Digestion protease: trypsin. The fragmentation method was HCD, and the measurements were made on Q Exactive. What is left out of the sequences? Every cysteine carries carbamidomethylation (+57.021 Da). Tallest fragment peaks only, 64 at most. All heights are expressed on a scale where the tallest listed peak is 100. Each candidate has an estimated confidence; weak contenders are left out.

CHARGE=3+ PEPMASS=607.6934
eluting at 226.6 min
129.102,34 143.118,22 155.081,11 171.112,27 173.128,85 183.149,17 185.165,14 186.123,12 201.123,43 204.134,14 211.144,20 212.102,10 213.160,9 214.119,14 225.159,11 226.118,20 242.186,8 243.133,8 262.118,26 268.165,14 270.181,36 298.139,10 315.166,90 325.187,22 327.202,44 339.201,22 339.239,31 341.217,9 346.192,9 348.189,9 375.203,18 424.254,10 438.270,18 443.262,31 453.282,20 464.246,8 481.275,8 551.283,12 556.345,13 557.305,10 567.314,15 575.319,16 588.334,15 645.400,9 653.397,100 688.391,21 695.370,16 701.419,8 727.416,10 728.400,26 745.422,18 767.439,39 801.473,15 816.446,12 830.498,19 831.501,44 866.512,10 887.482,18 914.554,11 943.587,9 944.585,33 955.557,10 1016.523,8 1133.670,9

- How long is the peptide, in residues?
  The peptide is 17 residues long.

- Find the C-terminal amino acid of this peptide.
  It is alanine (A).

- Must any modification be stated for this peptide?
  No.

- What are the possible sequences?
  * TVFNLLGPLVNPLKPQA (99%)

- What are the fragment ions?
  y3 (315.166), y4 (443.262), y5 (556.345), y6 (653.397), y6 2+ (327.202), y7 (767.439), y8 (866.512), y11 (1133.670), b2 (201.123), b3 (348.189), b5 (575.319), b7 (745.422), b9 (955.557), y3-NH3 (298.139), b5-H2O (557.305), b7-H2O (727.416), b7-NH3 (728.400), a2 (173.128), int(LG-CO) (143.118), int(GP) (155.081), int(LG) (171.112), int(PL-CO) (183.149), int(LV-CO) (185.165), int(VN-CO) (186.123), int(PL) (211.144), int(NP) (212.102), int(LV) (213.160), int(VN) (214.119), int(PQ) (226.118), int(LK) (242.186), int(FN) (262.118), int(LGP) (268.165), int(NPL) (325.187), int(PLK) (339.239), int(NLL) (341.217), int(FNL) (375.203), int(PLVN) (424.254), int(NPLK) (453.282)

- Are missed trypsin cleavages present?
  No site was missed.